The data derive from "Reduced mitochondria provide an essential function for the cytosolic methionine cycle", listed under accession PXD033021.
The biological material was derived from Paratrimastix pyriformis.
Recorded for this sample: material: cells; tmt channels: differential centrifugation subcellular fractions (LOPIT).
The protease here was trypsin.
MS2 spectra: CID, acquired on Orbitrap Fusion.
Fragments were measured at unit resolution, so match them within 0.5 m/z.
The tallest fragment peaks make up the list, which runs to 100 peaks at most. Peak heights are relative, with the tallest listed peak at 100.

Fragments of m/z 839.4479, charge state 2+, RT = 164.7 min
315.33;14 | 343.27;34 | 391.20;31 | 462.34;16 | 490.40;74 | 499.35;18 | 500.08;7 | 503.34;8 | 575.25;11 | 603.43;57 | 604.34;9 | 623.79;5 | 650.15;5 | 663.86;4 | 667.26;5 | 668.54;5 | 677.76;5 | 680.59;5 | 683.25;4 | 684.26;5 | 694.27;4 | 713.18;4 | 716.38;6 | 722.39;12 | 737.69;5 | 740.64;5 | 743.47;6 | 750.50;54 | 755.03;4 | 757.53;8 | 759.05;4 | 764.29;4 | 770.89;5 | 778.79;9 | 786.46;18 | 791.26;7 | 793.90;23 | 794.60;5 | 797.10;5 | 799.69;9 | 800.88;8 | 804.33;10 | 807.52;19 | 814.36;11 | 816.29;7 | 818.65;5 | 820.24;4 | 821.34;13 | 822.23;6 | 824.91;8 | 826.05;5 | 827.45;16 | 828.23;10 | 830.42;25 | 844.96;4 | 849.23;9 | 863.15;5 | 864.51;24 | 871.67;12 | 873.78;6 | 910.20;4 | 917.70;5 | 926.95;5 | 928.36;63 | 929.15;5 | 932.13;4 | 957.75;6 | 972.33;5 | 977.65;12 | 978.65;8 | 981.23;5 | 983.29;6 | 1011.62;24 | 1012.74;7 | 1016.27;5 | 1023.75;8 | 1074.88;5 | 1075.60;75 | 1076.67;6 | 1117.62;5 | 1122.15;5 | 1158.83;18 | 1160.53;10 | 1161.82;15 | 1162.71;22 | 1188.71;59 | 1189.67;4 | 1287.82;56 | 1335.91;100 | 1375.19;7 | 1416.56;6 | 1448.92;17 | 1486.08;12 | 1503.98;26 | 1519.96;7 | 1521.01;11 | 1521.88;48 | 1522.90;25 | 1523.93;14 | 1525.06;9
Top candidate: [+229.1629]-LFLFGGFFESER (prob. 0.99)
Monoisotopic mass: 1676.8765 Da; Error: +2.8 ppm; Protein's organism: Paratrimastix pyriformis; Observed mass: 1676.881 Da
Labelled peaks: 315.33 is a1, 343.27 is b1, 391.20 is y3, 462.34 is a2, 490.40 is b2, 603.43 is b3, 604.34 is b3 13C, 667.26 is y5, 668.54 is y11²⁺, 750.50 is b4, 807.52 is b5, 814.36 is y6, 830.42 is p-H2O²⁺, 864.51 is b6, 928.36 is y8, 1011.62 is b7, 1012.74 is b7 13C, 1075.60 is y9, 1076.67 is y9 13C, 1158.83 is b8, 1188.71 is y10, 1189.67 is y10 13C, 1287.82 is b9, 1335.91 is y11